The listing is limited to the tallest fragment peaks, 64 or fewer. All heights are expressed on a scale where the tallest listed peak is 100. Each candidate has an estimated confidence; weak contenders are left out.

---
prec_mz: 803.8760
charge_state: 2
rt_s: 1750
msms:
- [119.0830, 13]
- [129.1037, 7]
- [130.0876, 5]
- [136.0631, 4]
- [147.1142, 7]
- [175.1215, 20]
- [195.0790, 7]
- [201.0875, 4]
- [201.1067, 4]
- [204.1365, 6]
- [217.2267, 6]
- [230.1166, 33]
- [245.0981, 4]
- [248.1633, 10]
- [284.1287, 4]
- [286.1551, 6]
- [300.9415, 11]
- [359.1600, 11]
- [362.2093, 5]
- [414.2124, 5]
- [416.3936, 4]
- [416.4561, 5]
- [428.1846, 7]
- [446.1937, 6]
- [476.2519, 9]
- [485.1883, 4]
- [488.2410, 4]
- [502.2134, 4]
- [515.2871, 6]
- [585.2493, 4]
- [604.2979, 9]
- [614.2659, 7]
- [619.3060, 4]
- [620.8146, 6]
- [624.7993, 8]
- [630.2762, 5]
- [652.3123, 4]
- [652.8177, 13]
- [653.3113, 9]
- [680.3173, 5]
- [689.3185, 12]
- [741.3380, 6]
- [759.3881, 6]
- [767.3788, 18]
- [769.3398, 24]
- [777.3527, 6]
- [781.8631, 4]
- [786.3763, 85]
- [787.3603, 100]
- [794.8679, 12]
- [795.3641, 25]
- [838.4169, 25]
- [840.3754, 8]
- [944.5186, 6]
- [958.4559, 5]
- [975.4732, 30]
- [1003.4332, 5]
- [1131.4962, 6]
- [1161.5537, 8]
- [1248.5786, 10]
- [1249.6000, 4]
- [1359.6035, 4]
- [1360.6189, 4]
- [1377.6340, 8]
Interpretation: TQESWHAYQNNTK 99%
Elemental formula: C69H99N21O24 | Theoretical neutral mass: 1605.7172 Da | Precursor mass error: +12.6 ppm | Intensity explained: 47% | Bond coverage: 11 of 12 | Observed mass: 1605.737 Da
Ion assignments: b2+ 230.1166; y8+ 975.4732; y7+ 838.4169; precursor-NH3++ 795.3641; b6+ 769.3398; y6+ 767.3788; precursor-H2O++ 794.8679; y11++ 689.3185; b3+ 359.1600; y2+ 248.1633; y10+ 1248.5786; y4+ 476.2519; y10++ 624.7993; y9+ 1161.5537; y11+ 1377.6340; b7+ 840.3754; b5-H2O+ 614.2659; y1+ 147.1142; y1-H2O+ 129.1037; b4-H2O+ 428.1846; b4+ 446.1937; a6+ 741.3380; b9+ 1131.4962; b8+ 1003.4332; y3+ 362.2093; y11-H2O++ 680.3173; y8-NH3+ 958.4559; y1-NH3+ 130.0876; y8++ 488.2410; y11-NH3+ 1360.6189; y11-H2O+ 1359.6035

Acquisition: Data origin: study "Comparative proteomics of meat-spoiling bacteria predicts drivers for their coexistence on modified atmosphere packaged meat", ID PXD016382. Recorded for this sample: material: bacterial cells; medium: meat simulation medium; time: exponential growth phase. The enzyme used for digestion was trypsin. The measurements used Q Exactive HF-X as the mass spectrometer and HCD for fragmentation.